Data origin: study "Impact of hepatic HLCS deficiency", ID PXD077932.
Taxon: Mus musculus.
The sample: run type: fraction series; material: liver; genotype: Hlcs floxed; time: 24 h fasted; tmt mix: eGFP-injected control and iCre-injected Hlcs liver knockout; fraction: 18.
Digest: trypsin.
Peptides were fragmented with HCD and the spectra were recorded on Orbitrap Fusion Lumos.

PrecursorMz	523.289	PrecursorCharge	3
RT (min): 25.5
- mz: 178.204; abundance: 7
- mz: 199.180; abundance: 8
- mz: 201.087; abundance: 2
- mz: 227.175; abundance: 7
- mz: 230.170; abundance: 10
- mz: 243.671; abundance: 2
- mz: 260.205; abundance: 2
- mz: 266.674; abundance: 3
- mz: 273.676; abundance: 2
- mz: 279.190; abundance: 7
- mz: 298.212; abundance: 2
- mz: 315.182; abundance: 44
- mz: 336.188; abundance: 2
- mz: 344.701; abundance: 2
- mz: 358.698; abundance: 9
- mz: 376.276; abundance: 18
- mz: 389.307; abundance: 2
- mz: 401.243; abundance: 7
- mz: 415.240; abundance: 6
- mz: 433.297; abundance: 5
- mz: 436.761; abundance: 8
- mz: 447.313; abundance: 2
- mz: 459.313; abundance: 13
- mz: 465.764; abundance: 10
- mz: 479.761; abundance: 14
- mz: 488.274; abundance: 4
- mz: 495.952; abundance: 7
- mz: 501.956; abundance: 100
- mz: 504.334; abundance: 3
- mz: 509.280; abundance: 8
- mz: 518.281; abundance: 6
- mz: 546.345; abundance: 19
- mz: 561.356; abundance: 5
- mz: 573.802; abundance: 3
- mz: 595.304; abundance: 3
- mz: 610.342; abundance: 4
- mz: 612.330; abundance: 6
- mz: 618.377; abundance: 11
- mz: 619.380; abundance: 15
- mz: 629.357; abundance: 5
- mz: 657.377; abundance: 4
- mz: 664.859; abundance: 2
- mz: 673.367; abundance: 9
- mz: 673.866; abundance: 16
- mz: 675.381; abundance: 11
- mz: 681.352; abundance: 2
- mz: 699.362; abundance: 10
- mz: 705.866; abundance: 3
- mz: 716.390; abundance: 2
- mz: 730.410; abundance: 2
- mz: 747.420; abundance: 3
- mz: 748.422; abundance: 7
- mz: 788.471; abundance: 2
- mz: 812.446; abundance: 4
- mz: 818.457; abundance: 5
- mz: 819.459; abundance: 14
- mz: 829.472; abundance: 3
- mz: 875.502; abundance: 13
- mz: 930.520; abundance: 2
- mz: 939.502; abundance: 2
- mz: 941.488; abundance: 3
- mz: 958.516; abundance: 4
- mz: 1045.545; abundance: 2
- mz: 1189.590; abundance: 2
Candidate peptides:
- (+229.16)-RQDSLESM(+15.99)K(+229.16), firm, 99%
Formula: C59[13C]8H116N16[15N]2O22S
Calculated mass: 1566.8441 Da
Matched intensity: 57%
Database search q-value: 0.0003
From protein: Desmoplakin (Dsp, E9Q557)
Residues: 920-928
Assignments: y1 = 376.28; y3 = 610.34; y6 = 939.50; b3 = 629.36; b3²⁺ = 315.18; b4 = 716.39; b4²⁺ = 358.70; b5 = 829.47; b5²⁺ = 415.24; b6 = 958.52; b6²⁺ = 479.76; b7 = 1045.55; y2-CH4SO = 459.31; y3-CH4SO = 546.35; y5-CH4SO = 788.47; y6-CH4SO = 875.50; b3-NH3 = 612.33; b4-NH3 = 699.36; b5-NH3 = 812.45; b6-NH3 = 941.49; a6 = 930.52; precursor-CH4SO³⁺ = 501.96; cleaved tag = 230.17